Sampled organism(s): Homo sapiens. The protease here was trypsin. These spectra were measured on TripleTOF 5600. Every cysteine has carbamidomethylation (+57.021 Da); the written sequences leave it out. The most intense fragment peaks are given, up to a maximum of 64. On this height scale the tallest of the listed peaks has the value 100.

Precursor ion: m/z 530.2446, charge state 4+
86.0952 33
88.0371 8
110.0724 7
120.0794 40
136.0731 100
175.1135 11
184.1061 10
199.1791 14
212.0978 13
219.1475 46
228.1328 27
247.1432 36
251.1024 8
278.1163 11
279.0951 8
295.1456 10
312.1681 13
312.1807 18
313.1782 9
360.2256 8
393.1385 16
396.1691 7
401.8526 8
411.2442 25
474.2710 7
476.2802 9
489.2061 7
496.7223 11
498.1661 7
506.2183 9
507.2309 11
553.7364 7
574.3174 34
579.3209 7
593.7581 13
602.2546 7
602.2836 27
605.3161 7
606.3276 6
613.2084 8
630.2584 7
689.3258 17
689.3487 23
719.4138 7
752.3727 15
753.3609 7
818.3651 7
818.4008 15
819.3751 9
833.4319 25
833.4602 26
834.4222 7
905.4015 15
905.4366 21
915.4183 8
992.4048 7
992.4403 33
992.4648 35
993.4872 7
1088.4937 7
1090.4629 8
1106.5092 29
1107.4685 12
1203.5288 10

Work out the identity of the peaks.
  86.0952 L/I immonium
  110.0724 H immonium
  120.0794 F immonium
  136.0731 Y immonium
  219.1475 a2
  228.1328 IN internal
  247.1432 b2
  251.1024 YD-CO internal
  279.0951 YD internal
  295.1456 y2-NH3
  312.1807 y2
  360.2256 b3
  393.1385 NYD internal
  401.8526 y10^3
  411.2442 y3
  474.2710 b4
  496.7223 y8^2
  506.2183 INYD internal
  553.7364 y9^2
  574.3174 y4
  593.7581 y10-NH3^2
  602.2836 y10^2
  689.3258 y5
  752.3727 b6
  818.3651 y6
  905.4015 y7
  915.4183 b7
  992.4403 y8
  1088.4937 y9-H2O
  1203.5288 y10

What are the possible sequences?
FVINYDYPNSSEDYVHR (0.99)

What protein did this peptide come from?
Probable ATP-dependent RNA helicase DDX17 (DDX17, Q92841), residues 489 to 505.

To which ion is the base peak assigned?
Ion Y immonium is the peak at m/z 136.0731: the immonium ion of tyrosine.

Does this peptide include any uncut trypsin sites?
Zero missed sites.

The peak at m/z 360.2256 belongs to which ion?
m/z 360.2256 is labelled b3, which refers to the first 3 residues (FVI), charge 1+.